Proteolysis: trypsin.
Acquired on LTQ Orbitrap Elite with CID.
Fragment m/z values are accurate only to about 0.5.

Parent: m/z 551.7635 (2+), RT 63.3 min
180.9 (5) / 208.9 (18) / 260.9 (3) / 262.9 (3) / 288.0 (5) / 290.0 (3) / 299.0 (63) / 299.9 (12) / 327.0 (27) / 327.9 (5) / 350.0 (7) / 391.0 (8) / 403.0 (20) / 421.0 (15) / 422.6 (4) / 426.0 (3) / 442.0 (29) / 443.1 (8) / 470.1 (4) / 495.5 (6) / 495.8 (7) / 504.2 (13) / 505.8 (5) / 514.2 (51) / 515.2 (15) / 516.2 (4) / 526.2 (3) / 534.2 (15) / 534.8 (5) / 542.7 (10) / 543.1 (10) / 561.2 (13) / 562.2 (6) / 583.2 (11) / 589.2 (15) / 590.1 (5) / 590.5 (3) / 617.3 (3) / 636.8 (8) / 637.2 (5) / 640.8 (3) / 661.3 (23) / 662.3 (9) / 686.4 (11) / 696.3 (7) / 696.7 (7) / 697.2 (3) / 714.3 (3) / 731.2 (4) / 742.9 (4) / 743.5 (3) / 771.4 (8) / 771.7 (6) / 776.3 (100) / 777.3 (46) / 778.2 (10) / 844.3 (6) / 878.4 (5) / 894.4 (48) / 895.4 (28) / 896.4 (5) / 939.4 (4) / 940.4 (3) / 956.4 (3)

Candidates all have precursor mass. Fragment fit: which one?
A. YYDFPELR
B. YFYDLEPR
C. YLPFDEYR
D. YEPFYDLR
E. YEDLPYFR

A. Matches (b and y ions) = 10 for A, 4 for B, 3 for C, 4 for D and 2 for E.

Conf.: 99%
Peak labels: 288.0 y2+ | 514.2 y4+ | 661.3 y5+ | 776.3 y6+ | 939.4 y7+ | 470.1 y7++ | 327.0 b2+ | 442.0 b3+ | 589.2 b4+ | 299.0 a2+ | 561.2 a4+ | 542.7 p-H2O++ | 443.1 b3+ M+1 | 515.2 y4+ M+1 | 590.1 b4+ M+1 | 662.3 y5+ M+1 | 777.3 y6+ M+1 | 940.4 y7+ M+1